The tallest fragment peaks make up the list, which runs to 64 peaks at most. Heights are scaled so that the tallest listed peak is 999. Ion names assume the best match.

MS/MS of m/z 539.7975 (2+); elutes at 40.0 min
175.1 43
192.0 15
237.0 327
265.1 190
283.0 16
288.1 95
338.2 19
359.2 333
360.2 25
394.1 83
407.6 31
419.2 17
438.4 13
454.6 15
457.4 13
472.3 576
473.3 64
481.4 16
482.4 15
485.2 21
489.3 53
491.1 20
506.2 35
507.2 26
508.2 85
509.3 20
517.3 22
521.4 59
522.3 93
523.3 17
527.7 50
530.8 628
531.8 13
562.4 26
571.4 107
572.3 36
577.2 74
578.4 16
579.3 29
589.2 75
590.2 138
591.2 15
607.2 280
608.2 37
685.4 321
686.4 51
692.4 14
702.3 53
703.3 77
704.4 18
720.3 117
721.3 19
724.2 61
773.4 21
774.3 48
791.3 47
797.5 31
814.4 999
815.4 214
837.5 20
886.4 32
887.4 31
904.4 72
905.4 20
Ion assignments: 175.1 -> y1+ | 237.0 -> a2+ | 265.1 -> b2+ | 288.1 -> y2+ | 359.2 -> y3+ | 360.2 -> y3+ 13C | 394.1 -> b3+ | 472.3 -> y4+ | 473.3 -> y4+ 13C | 489.3 -> y8++ | 491.1 -> b4-NH3+ | 508.2 -> b4+ | 509.3 -> b4+ 13C | 530.8 -> precursor-H2O++ | 571.4 -> y5+ | 572.3 -> y5+ 13C | 579.3 -> a5+ | 589.2 -> b5-H2O+ | 590.2 -> b5-NH3+ | 591.2 -> b5-NH3+ 13C | 607.2 -> b5+ | 608.2 -> b5+ 13C | 685.4 -> y6+ | 686.4 -> y6+ 13C | 702.3 -> b6-H2O+ | 703.3 -> b6-NH3+ | 704.4 -> b6-NH3+ 13C | 720.3 -> b6+ | 721.3 -> b6+ 13C | 773.4 -> b7-H2O+ | 774.3 -> b7-NH3+ | 791.3 -> b7+ | 797.5 -> y7-NH3+ | 814.4 -> y7+ | 815.4 -> y7+ 13C | 886.4 -> b8-H2O+ | 904.4 -> b8+ | 905.4 -> b8+ 13C
Interpretation: TYENVIALR
Certainty: secure, 99%
Mods: none
Formula: C48H79N13O15
Calculated mass: 1077.5819 Da
Precursor mass error: -1.3 ppm
Intensity explained: 88%
Bond coverage: 8 of 8
Order not fixed by the main ion series: none

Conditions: Sample conditions: run type: fraction series; organism: Methanosaeta and Candidatus Velamenicoccus archaeovorus (enrichment culture); material: cells; medium: methanogenic medium with limonene as carbon source; extract: 10 000 S pellet (10kS cells); fraction: gel slice 02. Enzyme used for proteolysis: trypsin. Run on LTQ Orbitrap Velos, fragmented with CID. MS2 resolution: low (0.5 m/z tolerance).